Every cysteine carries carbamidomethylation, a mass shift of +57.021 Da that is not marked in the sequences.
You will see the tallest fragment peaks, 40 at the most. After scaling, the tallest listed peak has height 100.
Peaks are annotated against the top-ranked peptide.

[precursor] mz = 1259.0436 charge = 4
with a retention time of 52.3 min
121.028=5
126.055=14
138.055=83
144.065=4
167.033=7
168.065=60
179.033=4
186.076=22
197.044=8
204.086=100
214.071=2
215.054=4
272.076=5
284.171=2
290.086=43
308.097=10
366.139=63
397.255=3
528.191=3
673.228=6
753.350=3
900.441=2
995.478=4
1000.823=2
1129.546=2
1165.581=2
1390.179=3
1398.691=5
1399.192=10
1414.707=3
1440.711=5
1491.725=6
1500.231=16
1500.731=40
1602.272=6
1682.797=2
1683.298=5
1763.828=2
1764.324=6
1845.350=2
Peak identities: 284.171 = y2; 397.255 = y3; 900.441 = y8; 1129.546 = y10; 753.350 = b7; 995.478 = b9; 1165.581 = b11; 1440.711 = b13; 138.055 = oxonium HexNAc fragment; 144.065 = oxonium HexNAc fragment; 168.065 = oxonium HexNAc-2H2O; 186.076 = oxonium HexNAc-H2O; 204.086 = oxonium HexNAc; 290.086 = oxonium NeuGc-H2O; 308.097 = oxonium NeuGc; 366.139 = oxonium HexHexNAc; 528.191 = oxonium Hex2HexNAc; 1398.691 = Y0²⁺; 1500.231 = Y1²⁺; 1682.797 = Y3²⁺; 1763.828 = Y4²⁺; 1399.192 = Y0²⁺ isotope; 1500.731 = Y1²⁺ isotope; 1683.298 = Y3²⁺ isotope; 1764.324 = Y4²⁺ isotope
Candidates:
  GDTHTQILEGLQFN[Glycan:HexNAc4Hex5NeuGc2]LTQTSEADIHK (strong, 90%)
Precursor error: +2.1 ppm | Explained intensity: 87% | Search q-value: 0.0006 | Stretches of unproven order: G1-I7, L8-E9, G10-L11, Q12-F13, N14-L15, T16-Q17, T18-D22, H24-K25

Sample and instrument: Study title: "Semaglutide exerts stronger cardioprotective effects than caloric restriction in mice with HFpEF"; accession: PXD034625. Sample from Mus musculus. Digestion was done with trypsin. Dissociation method: HCD.